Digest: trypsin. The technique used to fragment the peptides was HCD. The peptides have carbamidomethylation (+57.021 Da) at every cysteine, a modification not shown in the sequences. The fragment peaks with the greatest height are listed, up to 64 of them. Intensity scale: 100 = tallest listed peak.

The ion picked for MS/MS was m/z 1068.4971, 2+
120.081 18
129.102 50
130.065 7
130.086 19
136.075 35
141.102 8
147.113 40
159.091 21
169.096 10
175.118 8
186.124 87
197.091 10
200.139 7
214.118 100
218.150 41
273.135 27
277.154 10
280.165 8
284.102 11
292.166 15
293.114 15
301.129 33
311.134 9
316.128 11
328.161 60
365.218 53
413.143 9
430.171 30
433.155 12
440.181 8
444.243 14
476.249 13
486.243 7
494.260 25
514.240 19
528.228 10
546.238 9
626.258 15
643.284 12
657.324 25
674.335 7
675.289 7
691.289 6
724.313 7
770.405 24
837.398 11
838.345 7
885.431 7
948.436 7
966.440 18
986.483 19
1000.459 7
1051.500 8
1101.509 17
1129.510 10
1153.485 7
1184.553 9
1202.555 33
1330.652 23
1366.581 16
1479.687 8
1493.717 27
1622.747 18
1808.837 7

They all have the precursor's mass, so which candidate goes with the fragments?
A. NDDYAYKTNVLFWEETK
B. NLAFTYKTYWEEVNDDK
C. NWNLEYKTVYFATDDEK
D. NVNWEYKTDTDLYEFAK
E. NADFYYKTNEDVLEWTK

Candidate D. Ion matches (b and y): 1 for A, 1 for B, 3 for C, 19 for D and 1 for E.

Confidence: confident, 99%
Identified fragments:
- 120.08: immonium F
- 129.10: y1-H2O
- 130.09: y1-NH3
- 136.08: immonium Y
- 147.11: y1
- 159.09: immonium W
- 186.12: a2
- 197.09: b2-NH3
- 200.14: y2-H2O
- 214.12: b2
- 218.15: y2
- 273.14: internal-NW-CO
- 277.15: internal-LY
- 292.17: internal-YK
- 293.11: internal-EY
- 301.13: internal-NW
- 311.13: b3-NH3
- 316.13: internal-WE
- 328.16: b3
- 365.22: y3
- 430.17: internal-NWE
- 433.16: internal-TDTD
- 440.18: internal-YEF
- 476.25: y4-H2O
- 486.24: a4
- 494.26: y4
- 514.24: b4
- 626.26: b5-NH3
- 643.28: b5
- 657.32: y5
- 675.29: b11-NH3++
- 770.41: y6
- 885.43: y7
- 986.48: y8
- 1101.51: y9
- 1184.55: y10-H2O
- 1202.56: y10
- 1330.65: y11
- 1366.58: b11
- 1493.72: y12
- 1622.75: y13
- 1808.84: y14